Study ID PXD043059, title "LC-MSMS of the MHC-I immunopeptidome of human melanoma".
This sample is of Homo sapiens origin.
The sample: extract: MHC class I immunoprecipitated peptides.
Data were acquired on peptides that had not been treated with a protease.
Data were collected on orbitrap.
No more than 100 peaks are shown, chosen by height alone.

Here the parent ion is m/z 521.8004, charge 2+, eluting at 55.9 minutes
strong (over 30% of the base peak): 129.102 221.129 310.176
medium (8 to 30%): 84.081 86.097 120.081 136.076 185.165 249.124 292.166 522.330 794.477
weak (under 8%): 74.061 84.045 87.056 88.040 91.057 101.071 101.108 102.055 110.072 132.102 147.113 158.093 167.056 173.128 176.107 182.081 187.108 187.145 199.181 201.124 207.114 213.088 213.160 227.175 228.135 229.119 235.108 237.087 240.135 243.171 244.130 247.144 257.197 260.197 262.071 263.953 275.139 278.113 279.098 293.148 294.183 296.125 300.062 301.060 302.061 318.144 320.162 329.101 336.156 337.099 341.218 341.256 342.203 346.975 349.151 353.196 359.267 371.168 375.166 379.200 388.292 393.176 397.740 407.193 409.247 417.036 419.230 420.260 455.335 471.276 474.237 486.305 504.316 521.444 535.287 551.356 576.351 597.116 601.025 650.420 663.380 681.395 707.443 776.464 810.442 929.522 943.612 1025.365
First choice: TFSGVYKKL, probability 0.99
Elemental formula: C50H79N11O13
Theoretical neutral mass: 1041.5859 Da
Cleavages seen: 8 of 8
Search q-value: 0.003
Protein: Small ribosomal subunit protein eS7 (RPS7, P62081)
Location: 172-180
Species: Homo sapiens
Peak assignments:
y1: 132.102
y2: 260.197
y3: 388.292
y4: 551.356
y5: 650.420
y6: 707.443
y7: 794.477
y7²⁺: 397.740
y8²⁺: 471.276
b2: 249.124
b3: 336.156
b4: 393.176
y2-NH3: 243.171
y7-H2O: 776.464
b3-H2O: 318.144
b4-H2O: 375.166
b5-H2O: 474.237
a1: 74.061
a2: 221.129
int SGV: 244.130
int GVY: 320.162
int SGVY: 407.193
int YKK: 420.260
K-NH3 immonium: 84.081
L/I immonium: 86.097
K immonium: 101.108
F immonium: 120.081
Y immonium: 136.076